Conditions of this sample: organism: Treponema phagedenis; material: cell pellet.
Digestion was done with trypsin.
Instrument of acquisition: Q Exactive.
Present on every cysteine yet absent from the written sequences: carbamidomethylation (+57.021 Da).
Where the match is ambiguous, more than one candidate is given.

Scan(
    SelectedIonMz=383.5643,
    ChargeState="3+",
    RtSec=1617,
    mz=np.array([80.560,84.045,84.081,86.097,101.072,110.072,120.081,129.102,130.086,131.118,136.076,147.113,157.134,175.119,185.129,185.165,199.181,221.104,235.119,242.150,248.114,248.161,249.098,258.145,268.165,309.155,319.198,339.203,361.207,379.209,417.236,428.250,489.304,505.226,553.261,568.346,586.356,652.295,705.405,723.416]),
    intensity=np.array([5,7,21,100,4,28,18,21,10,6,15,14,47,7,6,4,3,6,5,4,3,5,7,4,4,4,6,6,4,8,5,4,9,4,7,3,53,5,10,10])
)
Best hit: AIIQHPGIATK
Estimated confidence: 0.99
Mods: none
Calculated monoisotopic mass: 1147.6713 Da
Mass error: -0.2 ppm
Matched intensity: 79%
Neutral mass: 1147.671 Da
Annotated peaks: 147.113 = y1, 248.161 = y2, 319.198 = y3, 489.304 = y5, 586.356 = y6, 723.416 = y7, 185.129 = b2, 129.102 = y1-H2O, 130.086 = y1-NH3, 568.346 = y6-H2O, 705.405 = y7-H2O, 417.236 = y8-H2O^2+, 157.134 = a2, 235.119 = int(HP), 242.150 = int(IQ), 268.165 = int(PGI), 339.203 = int(PGIA), 379.209 = int(IQH), 84.045 = imm(Q-NH3), 84.081 = imm(K-NH3), 86.097 = imm(L/I), 101.072 = imm(Q), 110.072 = imm(H)